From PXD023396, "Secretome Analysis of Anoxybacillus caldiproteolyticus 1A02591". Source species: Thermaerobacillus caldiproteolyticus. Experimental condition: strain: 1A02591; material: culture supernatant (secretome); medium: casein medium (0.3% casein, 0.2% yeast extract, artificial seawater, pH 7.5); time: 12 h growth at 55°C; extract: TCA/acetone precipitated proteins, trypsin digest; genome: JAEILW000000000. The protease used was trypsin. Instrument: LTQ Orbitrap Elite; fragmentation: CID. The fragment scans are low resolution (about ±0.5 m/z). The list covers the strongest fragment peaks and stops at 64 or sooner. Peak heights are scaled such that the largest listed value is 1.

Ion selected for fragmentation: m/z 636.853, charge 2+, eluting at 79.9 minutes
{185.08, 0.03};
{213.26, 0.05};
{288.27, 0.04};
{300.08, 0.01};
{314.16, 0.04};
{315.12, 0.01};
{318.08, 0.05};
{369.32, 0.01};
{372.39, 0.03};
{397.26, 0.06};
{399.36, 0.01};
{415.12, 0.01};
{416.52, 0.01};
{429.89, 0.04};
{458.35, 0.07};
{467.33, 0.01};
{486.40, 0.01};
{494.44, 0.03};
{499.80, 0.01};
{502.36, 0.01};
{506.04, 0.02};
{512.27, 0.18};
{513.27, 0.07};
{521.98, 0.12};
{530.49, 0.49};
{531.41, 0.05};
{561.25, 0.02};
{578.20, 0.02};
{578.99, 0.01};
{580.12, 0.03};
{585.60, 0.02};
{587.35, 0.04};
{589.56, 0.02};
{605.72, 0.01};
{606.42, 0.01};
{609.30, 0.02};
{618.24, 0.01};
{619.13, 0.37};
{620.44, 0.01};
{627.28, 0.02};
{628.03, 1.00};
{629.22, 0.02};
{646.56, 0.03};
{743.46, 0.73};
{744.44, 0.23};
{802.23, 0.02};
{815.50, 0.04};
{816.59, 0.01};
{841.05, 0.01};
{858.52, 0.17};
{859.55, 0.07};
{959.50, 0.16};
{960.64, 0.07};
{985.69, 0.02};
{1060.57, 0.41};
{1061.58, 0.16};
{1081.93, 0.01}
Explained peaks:
m/z 288.27: y_2 +IR
m/z 458.35: y_4 +GI
m/z 646.56: y_6 +GM
m/z 743.46: y_7 +P
m/z 372.39: y_7(2+)
m/z 858.52: y_8 +D
m/z 429.89: y_8(2+)
m/z 959.50: y_9 +T
m/z 1060.57: y_10 +T
m/z 587.35: y_11(2+) +L
m/z 213.26: b_2 +VL
m/z 314.16: b_3 +T
m/z 530.49: b_5 +TD
m/z 815.50: b_8 +PGM
m/z 985.69: b_10 +GI
m/z 521.98: y_10-18(2+)
m/z 397.26: b_4-18
m/z 512.27: b_5-18
m/z 185.08: a_2
m/z 628.03: precursor-18(2+)
m/z 531.41: b_5 iso1
m/z 744.44: y_7 iso1
m/z 816.59: b_8 iso1
m/z 859.55: y_8 iso1
m/z 960.64: y_9 iso1
m/z 1061.58: y_10 iso1
Proposed peptides: {"VLTTDPGMGIIR": "high, 99%"}
PTMs: none; Elemental formula: C55H97N15O17S; Matched intensity: 83%; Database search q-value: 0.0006; Organism: Thermaerobacillus caldiproteolyticus